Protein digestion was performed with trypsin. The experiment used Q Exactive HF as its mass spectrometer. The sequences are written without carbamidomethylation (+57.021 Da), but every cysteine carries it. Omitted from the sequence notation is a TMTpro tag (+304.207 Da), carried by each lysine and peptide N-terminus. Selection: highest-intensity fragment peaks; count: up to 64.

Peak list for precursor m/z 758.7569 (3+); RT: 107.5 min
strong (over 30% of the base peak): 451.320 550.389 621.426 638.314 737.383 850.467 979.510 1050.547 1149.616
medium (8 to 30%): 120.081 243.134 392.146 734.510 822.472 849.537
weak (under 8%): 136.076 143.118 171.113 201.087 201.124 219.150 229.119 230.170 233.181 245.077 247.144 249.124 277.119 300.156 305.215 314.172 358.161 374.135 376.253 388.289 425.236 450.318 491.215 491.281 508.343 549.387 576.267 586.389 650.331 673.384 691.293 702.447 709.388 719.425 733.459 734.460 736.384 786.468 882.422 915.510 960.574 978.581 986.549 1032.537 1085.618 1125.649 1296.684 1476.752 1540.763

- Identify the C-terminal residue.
  Lysine, K.

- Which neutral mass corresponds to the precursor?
  By the relation M = (m/z − 1.00728) × 3, M is 2273.249 Da.

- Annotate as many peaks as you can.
  * 451.320 = y1+ +K
* 550.389 = y2+ +V
* 621.426 = y3+ +A
* 734.510 = y4+ +L
* 849.537 = y5+ +D
* 978.581 = y6+ +E
* 1125.649 = y7+ +F
* 376.253 = b1+ +A
* 491.281 = b2+ +D
* 638.314 = b3+ +M(ox)
* 737.383 = b4+ +V
* 850.467 = b5+ +I
* 979.510 = b6+ +E
* 1050.547 = b7+ +A
* 1149.616 = b8+ +V
* 1296.684 = b9+ +F
* 1540.763 = b11+ +ED
* 960.574 = y6-H2O+
* 673.384 = b4-CH4SO+
* 786.468 = b5-CH4SO+
* 915.510 = b6-CH4SO+
* 986.549 = b7-CH4SO+
* 1032.537 = b7-H2O+
* 1085.618 = b8-CH4SO+
* 1476.752 = b11-CH4SO+
* 709.388 = a4+
* 822.472 = a5+
* 143.118 = internal AV-CO
* 171.113 = internal AV
* 201.087 = internal EA
* 201.124 = internal DL-CO
* 219.150 = internal VF-CO
* 229.119 = internal DL
* 243.134 = internal IE
* 245.077 = internal ED
* 247.144 = internal VF
* 249.124 = internal FE-CO
* 277.119 = internal FE
* 300.156 = internal EAV
* 314.172 = internal IEA
* 358.161 = internal EDL
* 374.135 = internal FED-H2O
* 392.146 = internal FED
* 491.215 = internal VFED
* 120.081 = imm. F
* 305.215 = intact tag

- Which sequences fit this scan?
  ADM(ox)VIEAVFEDLAVK
Confidence: 99%

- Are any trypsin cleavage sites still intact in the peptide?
  No, none.

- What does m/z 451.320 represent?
  m/z 451.320 represents y1+, namely the last residue (K), charge 1+.

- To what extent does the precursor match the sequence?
  By calculation the m/z is 758.7564, which means an error of +0.6 ppm.